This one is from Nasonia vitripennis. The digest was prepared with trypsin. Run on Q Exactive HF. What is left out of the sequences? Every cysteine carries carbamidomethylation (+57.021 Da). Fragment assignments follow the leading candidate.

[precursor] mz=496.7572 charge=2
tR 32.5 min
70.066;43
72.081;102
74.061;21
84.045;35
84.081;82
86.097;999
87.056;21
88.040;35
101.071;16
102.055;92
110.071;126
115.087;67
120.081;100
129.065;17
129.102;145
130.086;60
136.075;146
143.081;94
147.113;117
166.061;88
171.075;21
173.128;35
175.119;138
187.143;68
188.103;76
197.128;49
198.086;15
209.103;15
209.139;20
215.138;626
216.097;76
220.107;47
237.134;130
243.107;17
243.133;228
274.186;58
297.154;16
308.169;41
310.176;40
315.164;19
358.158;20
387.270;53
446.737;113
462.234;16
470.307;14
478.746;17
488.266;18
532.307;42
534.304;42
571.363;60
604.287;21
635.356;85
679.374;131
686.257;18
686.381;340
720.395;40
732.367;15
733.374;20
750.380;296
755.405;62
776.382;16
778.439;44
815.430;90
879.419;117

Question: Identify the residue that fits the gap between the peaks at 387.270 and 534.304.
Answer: Difference 147.034, in line with methionine (M) with oxidation (residue mass 147.035).

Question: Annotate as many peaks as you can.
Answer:
| m/z | ion |
|---|---|
| 175.119 | y1 +R |
| 274.186 | y2 +V |
| 387.270 | y3 +L |
| 534.304 | y4 +M(ox) |
| 635.356 | y5 +T |
| 750.380 | y6 +D |
| 879.419 | y7 +E |
| 243.133 | b2 +LE |
| 358.158 | b3 +D |
| 470.307 | y4-CH4SO |
| 686.381 | y6-CH4SO |
| 732.367 | y6-H2O |
| 215.138 | a2 |
| 72.081 | Imm-V |
| 74.061 | Imm-T |
| 84.045 | Imm-E-H2O |
| 86.097 | Imm-L/I |
| 88.040 | Imm-D |
| 102.055 | Imm-E |

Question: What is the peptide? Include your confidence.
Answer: LEDTM(ox)LVR
Match confidence: 99%
Alternative assignments: none

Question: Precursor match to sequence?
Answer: By calculation the m/z is 496.7577, which means an error of -1.0 ppm.

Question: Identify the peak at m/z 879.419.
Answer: m/z 879.419: y7, the last 7 residues (EDTMLVR), charge 1+.

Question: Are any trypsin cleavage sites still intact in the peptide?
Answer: Missed sites: 0.

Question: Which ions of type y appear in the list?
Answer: y1, y2, y3, y4, y5, y6 and y7.